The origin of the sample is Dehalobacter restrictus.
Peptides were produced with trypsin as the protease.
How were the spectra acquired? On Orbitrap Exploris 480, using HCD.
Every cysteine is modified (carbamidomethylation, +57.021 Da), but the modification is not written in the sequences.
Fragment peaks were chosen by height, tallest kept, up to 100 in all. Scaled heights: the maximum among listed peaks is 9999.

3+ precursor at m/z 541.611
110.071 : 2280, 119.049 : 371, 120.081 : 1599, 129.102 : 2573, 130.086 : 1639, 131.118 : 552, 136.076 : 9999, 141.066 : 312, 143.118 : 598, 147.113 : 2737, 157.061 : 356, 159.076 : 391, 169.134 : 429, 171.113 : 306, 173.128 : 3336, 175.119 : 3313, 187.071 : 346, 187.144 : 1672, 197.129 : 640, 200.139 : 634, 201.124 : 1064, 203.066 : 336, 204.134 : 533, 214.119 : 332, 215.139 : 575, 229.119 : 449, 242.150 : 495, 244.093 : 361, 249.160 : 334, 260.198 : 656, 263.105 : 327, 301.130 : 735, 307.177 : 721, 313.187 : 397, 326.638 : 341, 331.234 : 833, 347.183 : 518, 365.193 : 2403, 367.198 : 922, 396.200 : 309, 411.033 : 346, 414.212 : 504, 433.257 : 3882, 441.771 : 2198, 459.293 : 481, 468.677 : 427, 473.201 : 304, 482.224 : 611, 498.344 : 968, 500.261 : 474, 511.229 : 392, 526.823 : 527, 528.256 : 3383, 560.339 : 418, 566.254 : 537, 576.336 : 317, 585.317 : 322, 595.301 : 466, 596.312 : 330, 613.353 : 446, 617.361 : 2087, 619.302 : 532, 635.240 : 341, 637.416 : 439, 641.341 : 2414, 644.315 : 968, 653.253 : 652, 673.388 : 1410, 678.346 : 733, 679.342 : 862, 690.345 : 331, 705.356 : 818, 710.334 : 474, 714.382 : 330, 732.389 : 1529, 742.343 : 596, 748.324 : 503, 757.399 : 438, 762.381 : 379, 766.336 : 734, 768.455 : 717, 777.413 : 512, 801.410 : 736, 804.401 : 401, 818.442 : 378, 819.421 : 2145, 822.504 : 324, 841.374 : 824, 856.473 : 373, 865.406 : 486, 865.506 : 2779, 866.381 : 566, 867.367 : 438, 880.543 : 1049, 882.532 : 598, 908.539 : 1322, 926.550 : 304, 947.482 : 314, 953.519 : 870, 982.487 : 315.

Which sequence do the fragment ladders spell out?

With m/z 541.611 and charge 3+, the precursor has a neutral mass of 1621.811 Da.

y ions: C-terminus first, starting mass water plus a proton (19.018):
y1 147.113: +128.095 = K
y2 260.198: +113.085 = L/I
y3 331.234: +71.036 = A
y4 459.293: +128.059 = Q
y5 560.339: +101.046 = T
y6 617.361: +57.022 = G
y7 732.389: +115.028 = D
y8 819.421: +87.032 = S
y9 982.487: +163.066 = Y
From the end of the y ladder to the whole peptide (MH+): 640.33 = an unassigned stretch

b series, read from the N-terminus, starting from a proton (1.007):
b? 365.193: +364.186 = an unassigned stretch
b? 528.256: +163.063 = Y
b? 641.341: +113.085 = L/I
b? 804.401: +163.060 = Y

So far the sequence reads [gap 364.186]YLYSDGTQALK, with masses in place of the unread parts. Any L could be I.

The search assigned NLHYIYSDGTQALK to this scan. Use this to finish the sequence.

364.186 Da is NLH, whose residues add up to 364.186.
Whole peptide: calculated 1621.810 Da, measured 1621.811.

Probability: 99%
Fragment ions:
136.08	imm Y
528.26	b4
147.11	y1
129.10	y1-H2O
641.34	b5
365.19	b3
110.07	imm H
819.42	y8
617.36	y6
130.09	y1-NH3
732.39	y7
331.23	y3
801.41	y8-H2O
260.20	y2
200.14	a2
347.18	b3-H2O
414.21	int. LHY
459.29	y4
500.26	a4
560.34	y5
804.40	b6
313.19	int. QAL
511.23	b4-NH3
714.38	y7-H2O
982.49	y9